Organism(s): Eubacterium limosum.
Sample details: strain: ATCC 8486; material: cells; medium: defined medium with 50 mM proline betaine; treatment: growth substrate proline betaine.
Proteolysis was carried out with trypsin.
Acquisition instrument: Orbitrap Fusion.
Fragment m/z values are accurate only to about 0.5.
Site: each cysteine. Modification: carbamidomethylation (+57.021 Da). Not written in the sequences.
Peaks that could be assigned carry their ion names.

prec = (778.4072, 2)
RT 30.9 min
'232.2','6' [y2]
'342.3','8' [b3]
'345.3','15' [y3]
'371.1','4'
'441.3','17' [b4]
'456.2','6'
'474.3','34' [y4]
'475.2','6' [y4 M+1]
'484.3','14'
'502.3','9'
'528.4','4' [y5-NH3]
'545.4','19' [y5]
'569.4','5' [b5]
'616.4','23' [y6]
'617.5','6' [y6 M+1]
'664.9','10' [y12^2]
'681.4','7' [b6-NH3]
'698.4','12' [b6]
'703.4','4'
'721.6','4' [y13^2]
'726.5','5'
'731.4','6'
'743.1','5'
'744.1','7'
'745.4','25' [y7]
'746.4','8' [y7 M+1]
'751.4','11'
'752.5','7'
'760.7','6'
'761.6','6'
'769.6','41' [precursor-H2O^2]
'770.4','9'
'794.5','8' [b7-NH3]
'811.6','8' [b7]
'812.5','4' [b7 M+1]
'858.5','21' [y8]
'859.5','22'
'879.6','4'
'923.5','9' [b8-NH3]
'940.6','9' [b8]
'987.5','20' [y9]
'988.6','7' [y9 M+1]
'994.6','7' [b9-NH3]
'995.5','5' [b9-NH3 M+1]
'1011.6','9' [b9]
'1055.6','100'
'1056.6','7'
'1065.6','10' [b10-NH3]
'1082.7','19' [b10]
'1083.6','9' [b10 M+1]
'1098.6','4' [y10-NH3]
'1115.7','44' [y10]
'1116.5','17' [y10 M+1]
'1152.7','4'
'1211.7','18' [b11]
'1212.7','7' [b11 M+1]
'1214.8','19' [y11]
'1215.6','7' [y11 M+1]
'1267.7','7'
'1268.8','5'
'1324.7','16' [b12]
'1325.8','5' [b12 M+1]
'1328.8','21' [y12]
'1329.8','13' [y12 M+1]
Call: NLNVQELEAAQ[Deamidated]LGR
P(correct): 0.99
Chemical formula: C65H110N20O24
Intensity explained: 70%
Observed mass: 1554.800 Da
Order not shown by the fragments: G13-R14